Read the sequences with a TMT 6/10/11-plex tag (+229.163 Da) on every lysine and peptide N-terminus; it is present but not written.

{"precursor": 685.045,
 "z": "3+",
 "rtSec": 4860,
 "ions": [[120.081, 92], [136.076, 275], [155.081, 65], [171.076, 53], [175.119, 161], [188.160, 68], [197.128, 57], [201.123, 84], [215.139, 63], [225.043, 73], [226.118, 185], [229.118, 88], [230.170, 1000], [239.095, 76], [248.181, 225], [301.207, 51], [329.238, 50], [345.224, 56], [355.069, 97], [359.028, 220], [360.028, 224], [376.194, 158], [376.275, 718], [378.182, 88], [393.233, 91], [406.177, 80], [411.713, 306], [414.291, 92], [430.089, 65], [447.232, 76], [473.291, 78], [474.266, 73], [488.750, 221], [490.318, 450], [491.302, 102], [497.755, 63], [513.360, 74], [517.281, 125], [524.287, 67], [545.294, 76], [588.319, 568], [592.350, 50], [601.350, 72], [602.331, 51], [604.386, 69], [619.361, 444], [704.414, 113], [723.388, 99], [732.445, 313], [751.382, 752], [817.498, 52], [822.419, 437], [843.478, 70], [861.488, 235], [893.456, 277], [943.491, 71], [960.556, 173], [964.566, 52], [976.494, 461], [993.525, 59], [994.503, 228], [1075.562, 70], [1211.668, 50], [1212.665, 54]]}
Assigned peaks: 376.28 [y1 +K], 490.32 [y2 +N], 619.36 [y3 +E], 732.45 [y4 +I], 861.49 [y5 +E], 960.56 [y6 +V], 517.28 [b3 +GTE], 588.32 [b4 +A], 751.38 [b5 +Y], 822.42 [b6 +A], 893.46 [b7 +A], 994.50 [b8 +T], 473.29 [y2-17], 601.35 [y3-18], 602.33 [y3-17], 843.48 [y5-18], 976.49 [b8-18], 1075.56 [b9-18], 723.39 [a5], 201.12 [int(TV)], 229.12 [int(VE)], 136.08 [immonium Y], 230.17 [cleaved tag]
Rank 1: GTEAYAATVVEIENK
Reliability: 0.99
Could also be: nothing close
Mods: only the fixed ones | Elemental formula: C85[13C]8H151N19[15N]2O30 | Matched intensity: 64% | Source protein: Serine protease inhibitor 27A (Spn27A, Q9V3N1) | Order taken from the database: G1-E3

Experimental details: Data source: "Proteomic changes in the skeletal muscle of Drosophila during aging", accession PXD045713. The sample derives from Drosophila melanogaster. Recorded for this sample: run type: fraction series; strain: w1118; material: thorax (skeletal muscle), male; mixed conditions: age 1 week and 8 weeks; fraction: 9. Digestion of the proteins employed trypsin. Fragmentation: HCD; instrument: Orbitrap Fusion.